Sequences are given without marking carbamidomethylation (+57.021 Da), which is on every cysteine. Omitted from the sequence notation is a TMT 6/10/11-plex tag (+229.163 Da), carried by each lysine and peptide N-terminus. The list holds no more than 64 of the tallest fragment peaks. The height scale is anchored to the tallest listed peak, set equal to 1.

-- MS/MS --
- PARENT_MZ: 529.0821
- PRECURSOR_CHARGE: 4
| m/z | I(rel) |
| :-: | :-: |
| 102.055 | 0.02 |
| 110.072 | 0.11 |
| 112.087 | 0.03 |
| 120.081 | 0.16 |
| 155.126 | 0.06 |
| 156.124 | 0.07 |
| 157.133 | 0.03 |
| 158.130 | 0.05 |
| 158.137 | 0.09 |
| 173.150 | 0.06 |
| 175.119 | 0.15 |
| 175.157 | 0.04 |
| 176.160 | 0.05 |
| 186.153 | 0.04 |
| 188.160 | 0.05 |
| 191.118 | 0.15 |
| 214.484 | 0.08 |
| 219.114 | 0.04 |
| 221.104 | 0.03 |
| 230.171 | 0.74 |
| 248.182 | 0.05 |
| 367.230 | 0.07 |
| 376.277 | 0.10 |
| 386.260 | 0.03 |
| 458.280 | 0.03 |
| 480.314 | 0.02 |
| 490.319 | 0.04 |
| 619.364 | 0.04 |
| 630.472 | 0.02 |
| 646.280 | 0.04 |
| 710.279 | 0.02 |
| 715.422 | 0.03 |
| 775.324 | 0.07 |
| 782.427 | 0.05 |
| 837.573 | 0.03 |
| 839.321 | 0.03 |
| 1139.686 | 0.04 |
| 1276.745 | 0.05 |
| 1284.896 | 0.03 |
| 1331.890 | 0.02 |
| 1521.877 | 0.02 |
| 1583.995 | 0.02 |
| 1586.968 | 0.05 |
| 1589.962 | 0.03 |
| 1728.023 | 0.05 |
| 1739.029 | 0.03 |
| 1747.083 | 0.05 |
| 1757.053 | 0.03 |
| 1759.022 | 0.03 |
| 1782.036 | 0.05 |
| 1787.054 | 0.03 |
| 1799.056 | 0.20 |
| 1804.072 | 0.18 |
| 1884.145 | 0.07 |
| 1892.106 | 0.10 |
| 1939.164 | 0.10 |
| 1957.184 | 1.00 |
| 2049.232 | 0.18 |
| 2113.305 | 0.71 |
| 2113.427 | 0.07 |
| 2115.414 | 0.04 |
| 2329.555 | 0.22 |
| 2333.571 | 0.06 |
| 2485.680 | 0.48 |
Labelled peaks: y1 = 376.28, y2 = 490.32, y3 = 619.36, y4 = 782.43, y5 = 1139.69, y6 = 1276.75, y8 = 1747.08, b1 = 367.23, b2 = 480.31, b3 = 837.57, b5 = 1331.89, precursor = 2113.31, imm(E) = 102.06, imm(H) = 110.07, tag ion = 230.17
Candidate peptides:
#1 HIKHKYENK (90%)
Elemental formula: C86[13C]16H165N21[15N]4O22 | Calculated monoisotopic mass: 2112.2979 Da | Error: +0.7 ppm | Intensity explained: 31% | Cleavages seen: 8 of 8 | From protein: Cytochrome b-c1 complex subunit 9 (UQCR10, Q9UDW1) | Protein's organism: Homo sapiens | Stretches of unproven order: none

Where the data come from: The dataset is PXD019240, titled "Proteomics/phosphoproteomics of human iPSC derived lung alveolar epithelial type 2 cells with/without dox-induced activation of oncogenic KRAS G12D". The biological source of the sample is Homo sapiens. Sample details: strain: iPSC line with NKX2-1 GFP and SFTPC tdTomato reporters; material: iPSC-derived alveolar epithelial type 2 cells; genotype: doxycycline-inducible KRAS G12D in AAVS1; extract: whole proteome; tmt mix: doxycycline vs vehicle. Digestion enzyme: trypsin. MS instrument: Q Exactive HF-X. Fragment m/z values are singly charged equivalents where a charge could be assigned, and as recorded otherwise.